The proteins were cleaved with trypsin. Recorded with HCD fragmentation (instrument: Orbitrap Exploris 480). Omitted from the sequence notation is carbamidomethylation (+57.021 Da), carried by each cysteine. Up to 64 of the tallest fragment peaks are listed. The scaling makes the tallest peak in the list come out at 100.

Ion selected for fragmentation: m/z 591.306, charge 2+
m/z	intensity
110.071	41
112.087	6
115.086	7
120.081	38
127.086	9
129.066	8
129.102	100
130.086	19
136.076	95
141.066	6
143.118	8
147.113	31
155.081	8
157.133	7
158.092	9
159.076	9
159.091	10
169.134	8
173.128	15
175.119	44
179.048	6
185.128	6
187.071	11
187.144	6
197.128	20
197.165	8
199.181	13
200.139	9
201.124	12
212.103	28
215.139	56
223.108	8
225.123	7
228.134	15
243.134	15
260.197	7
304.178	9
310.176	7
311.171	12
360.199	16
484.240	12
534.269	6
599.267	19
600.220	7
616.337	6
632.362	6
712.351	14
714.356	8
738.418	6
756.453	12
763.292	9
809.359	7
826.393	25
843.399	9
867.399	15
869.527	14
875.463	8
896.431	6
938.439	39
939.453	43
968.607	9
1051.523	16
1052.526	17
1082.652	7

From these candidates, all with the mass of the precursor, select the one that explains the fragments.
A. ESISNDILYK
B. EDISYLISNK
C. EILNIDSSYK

Option C: EILNIDSSYK.

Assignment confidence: almost certain
Interpreted peaks: {"147.113": "y1", "310.176": "y2", "484.240": "y4", "599.267": "y5", "712.351": "y6", "826.393": "y7", "243.134": "b2", "129.102": "y1-H2O", "130.086": "y1-NH3", "809.359": "y7-NH3", "225.123": "b2-H2O", "215.139": "a2", "136.076": "Imm-Y"}
Further peaks fit a co-eluting peptide: KLAGFEMIDR, charge 2, m/z 590.31; its peaks: y1 175.119, y4 534.269, y7 867.399, y8 938.439, y9 1051.523